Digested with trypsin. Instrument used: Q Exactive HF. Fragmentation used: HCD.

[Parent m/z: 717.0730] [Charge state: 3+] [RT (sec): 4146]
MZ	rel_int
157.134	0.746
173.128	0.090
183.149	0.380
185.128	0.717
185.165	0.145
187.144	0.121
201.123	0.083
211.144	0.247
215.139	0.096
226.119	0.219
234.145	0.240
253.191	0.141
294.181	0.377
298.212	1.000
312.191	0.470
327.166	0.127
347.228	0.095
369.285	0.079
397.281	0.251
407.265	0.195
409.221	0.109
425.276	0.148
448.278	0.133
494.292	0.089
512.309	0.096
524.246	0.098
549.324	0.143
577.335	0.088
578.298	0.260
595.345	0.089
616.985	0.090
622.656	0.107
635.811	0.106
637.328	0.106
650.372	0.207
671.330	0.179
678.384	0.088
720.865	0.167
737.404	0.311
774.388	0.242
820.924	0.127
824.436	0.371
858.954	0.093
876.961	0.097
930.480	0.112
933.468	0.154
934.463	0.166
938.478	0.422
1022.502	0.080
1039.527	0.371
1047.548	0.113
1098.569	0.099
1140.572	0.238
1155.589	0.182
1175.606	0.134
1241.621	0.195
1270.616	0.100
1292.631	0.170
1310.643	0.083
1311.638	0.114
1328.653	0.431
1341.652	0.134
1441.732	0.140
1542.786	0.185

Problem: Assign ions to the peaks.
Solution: a2 = 157.134 | int IS-CO = 173.128 | int PI-CO = 183.149 | b2 = 185.128 | int IT-CO = 187.144 | int IS = 201.123 | int PI = 211.144 | int IT = 215.139 | y2 = 234.145 | int PIT-H2O = 294.181 | b3 = 298.212 | int PIT = 312.191 | y3 = 347.228 | a4 = 369.285 | b4 = 397.281 | int PITI = 425.276 | y4 = 448.278 | int PITIS = 512.309 | y5 = 549.324 | y6 = 650.372 | y7 = 737.404 | y8 = 824.436 | y17++ = 876.961 | y9 = 938.478 | y10-NH3 = 1022.502 | y10 = 1039.527 | y11 = 1140.572 | y12 = 1241.621 | y13-H2O = 1310.643 | y13-NH3 = 1311.638 | y13 = 1328.653 | y14 = 1441.732 | y15 = 1542.786

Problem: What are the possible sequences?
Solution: AIIVPITISTTTNSSTTTISK (prob. 0.99)
Apparently also in the isolation window: LGIPQTVVADGPAGVHIDAYR, charge 3, m/z 717.04; its peaks: y3 = 409.221 | y4 = 524.246 | y5 = 637.328 | y6 = 774.388 | y8 = 930.480 | y10 = 1098.569 | y11 = 1155.589 | y12 = 1270.616 | y13 = 1341.652